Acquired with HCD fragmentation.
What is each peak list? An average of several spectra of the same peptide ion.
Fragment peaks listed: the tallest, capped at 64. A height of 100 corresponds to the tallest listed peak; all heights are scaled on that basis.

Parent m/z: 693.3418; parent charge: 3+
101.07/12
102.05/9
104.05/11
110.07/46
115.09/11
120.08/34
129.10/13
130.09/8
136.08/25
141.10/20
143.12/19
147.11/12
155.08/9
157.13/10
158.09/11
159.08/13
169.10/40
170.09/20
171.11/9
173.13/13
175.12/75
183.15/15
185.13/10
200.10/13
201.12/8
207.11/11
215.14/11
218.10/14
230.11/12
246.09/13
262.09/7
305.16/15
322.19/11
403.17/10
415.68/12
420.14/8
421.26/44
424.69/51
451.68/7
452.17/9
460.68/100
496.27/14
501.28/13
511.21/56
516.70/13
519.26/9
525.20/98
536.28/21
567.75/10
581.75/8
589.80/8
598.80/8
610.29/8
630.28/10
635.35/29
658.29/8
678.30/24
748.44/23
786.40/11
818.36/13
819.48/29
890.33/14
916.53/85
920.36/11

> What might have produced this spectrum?
PLHSAFNDEIPAIVDVFR plus a potassium ion in place of a proton (+37.956 Da), site not determined [99%]

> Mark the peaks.
175.12 [y1 +R]; 322.19 [y2 +F]; 421.26 [y3 +V]; 536.28 [y4 +D]; 635.35 [y5 +V]; 748.44 [y6 +I]; 819.48 [y7 +A]; 916.53 [y8 +P]; 920.36 [b8]; 460.68 [b8^2+]; 525.20 [b9^2+ +E]; 581.75 [b10^2+ +I]; 630.28 [b11^2+ +P]; 158.09 [y1-NH3]; 305.16 [y2-NH3]; 519.26 [y4-NH3]; 451.68 [b8-H2O^2+]; 452.17 [b8-NH3^2+]; 516.70 [b9-NH3^2+]; 183.15 [a2]; 141.10 [internal-PA-CO]; 157.13 [internal-AI-CO]; 159.08 [internal-SA]; 169.10 [internal-PA]; 185.13 [internal-AI]; 496.27 [internal-PAIVD]; 102.05 [E immonium]; 110.07 [H immonium]; 120.08 [F immonium]

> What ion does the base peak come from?
The ion b8^2+ accounts for m/z 460.68: the first 8 residues (PLHSAFND), charge 2+.

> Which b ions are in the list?
b8, b9, b10 and b11.